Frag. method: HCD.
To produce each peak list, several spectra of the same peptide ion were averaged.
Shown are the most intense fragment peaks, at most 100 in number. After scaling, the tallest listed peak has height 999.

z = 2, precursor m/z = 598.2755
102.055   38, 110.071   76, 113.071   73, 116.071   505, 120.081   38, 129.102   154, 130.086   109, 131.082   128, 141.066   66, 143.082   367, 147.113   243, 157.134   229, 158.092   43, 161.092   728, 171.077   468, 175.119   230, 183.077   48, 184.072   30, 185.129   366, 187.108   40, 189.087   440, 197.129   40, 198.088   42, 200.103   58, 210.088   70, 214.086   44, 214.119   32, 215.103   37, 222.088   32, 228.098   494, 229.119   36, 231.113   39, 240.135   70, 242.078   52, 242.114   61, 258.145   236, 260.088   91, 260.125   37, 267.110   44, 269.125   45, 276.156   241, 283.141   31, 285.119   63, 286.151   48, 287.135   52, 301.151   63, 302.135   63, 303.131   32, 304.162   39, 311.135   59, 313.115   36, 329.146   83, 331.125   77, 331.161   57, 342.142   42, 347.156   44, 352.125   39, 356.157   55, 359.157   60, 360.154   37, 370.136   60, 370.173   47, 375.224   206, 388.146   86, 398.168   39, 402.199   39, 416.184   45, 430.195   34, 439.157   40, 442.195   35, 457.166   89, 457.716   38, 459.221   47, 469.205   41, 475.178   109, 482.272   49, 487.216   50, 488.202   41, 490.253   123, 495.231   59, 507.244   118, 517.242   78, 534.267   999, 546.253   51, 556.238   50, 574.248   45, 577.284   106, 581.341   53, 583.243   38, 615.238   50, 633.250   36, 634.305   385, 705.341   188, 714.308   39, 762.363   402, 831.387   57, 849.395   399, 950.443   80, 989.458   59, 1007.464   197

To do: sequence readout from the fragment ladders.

Precursor neutral mass is 1194.536 Da (m/z 598.2755, charge state 2+).

For the y series, read from the C-terminus and start from water plus a proton (19.018):
y1 147.113: +128.095 = K
y2 276.156: +129.043 = E
y3 375.224: +99.068 = V
y4 490.253: +115.029 = D
y5 577.284: +87.031 = S
y6 634.305: +57.021 = G
y7 705.341: +71.036 = A
y8 762.363: +57.022 = G
y9 849.395: +87.032 = S
y10 950.443: +101.048 = T
y11 1007.464: +57.021 = G
Step from the final y ion to the whole peptide (MH+): 188.08 = a gap that may be G + M, or S + T (this step gives no order)

b fragments, read from the N-terminus, starting with one proton (1.007):
b2 189.087: +188.080 = a gap that may be G + M, or S + T (this step gives no order)
b4 347.156: +158.069 = a gap that may be A + S, or G + T (this step gives no order)

So far the sequence reads (188.080 Da)GTSGAGSDVEK, with masses in place of the unread parts.

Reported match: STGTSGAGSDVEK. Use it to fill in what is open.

ST accounts for the 188.080 gap (calc. 188.080).
The whole peptide comes to 1194.536 Da, against 1194.536 measured.

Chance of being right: 0.99
What each peak is: 102.055 imm. E, 129.102 y1-H2O, 130.086 y1-NH3, 147.113 y1, 161.092 a2, 171.077 b2-H2O, 187.108 int(DV-CO), 189.087 b2, 215.103 int(DV), 228.098 b3-H2O, 229.119 int(VE), 242.078 int(GSD-H2O), 242.114 int(TGT-H2O), 258.145 y2-H2O, 260.088 int(GSD), 260.125 int(TGT), 276.156 y2, 302.135 int(SDV), 303.131 int(GTSG), 329.146 b4-H2O, 331.125 int(AGSD), 347.156 b4, 359.157 int(GSDV), 375.224 y3, 490.253 y4, 495.231 y11-H2O²⁺, 577.284 y5, 634.305 y6, 705.341 y7, 762.363 y8, 831.387 y9-H2O, 849.395 y9, 950.443 y10, 989.458 y11-H2O, 1007.464 y11